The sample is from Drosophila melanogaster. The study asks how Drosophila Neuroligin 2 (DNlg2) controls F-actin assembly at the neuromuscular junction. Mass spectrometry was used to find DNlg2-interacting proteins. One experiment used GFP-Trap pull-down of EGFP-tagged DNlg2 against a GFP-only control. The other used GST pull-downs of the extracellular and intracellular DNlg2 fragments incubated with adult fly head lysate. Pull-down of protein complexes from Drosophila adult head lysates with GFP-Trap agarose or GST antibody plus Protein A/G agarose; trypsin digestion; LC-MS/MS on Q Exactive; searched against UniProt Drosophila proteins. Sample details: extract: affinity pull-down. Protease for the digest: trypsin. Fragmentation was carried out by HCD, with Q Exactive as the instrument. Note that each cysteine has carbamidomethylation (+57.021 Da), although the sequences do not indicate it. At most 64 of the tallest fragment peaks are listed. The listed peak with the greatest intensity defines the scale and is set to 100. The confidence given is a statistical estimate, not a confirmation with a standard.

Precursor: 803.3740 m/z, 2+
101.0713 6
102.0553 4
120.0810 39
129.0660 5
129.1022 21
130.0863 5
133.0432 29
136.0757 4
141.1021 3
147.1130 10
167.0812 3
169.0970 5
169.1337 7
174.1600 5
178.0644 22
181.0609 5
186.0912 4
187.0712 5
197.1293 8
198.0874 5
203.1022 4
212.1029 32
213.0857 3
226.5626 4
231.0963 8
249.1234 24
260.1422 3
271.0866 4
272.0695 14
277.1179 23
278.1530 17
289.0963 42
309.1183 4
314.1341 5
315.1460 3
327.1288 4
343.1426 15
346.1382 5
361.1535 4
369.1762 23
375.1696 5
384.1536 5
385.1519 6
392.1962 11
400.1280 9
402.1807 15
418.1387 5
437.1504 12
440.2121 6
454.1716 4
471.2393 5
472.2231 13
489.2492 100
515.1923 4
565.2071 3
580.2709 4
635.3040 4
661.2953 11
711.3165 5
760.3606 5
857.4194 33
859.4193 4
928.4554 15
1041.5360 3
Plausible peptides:
#1 FECQLAPVGDPNMK | confident
Monoisotopic mass: 1604.7327 Da
Precursor error: +0.5 ppm
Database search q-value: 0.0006
Measured neutral mass: 1604.733 Da
Residues the ladder does not order: F1-E2, G9-D10
Peak assignments: 101.0713 = imm Q | 102.0553 = imm E | 120.0810 = imm F | 129.1022 = y1-H2O | 130.0863 = y1-NH3 | 133.0432 = imm C(cam) | 141.1021 = int(AP-CO) | 147.1130 = y1 | 169.0970 = int(AP) | 169.1337 = int(PV-CO) | 197.1293 = int(PV) | 212.1029 = int(PN) | 213.0857 = int(DP) | 249.1234 = a2 | 260.1422 = y2-H2O | 277.1179 = b2 | 278.1530 = y2 | 289.0963 = int(CQ) | 327.1288 = int(DPN) | 343.1426 = int(PNM) | 369.1762 = int(PVGD) | 375.1696 = y3-NH3 | 384.1536 = int(GDPN) | 392.1962 = y3 | 400.1280 = int(ECQ-H2O) | 402.1807 = int(CQL) | 418.1387 = int(ECQ) | 437.1504 = b3 | 471.2393 = y4-H2O | 472.2231 = y4-NH3 | 489.2492 = y4 | 565.2071 = b4 | 580.2709 = int(PVGDPN) | 661.2953 = y6 | 760.3606 = y7 | 857.4194 = y8 | 928.4554 = y9 | 1041.5360 = y10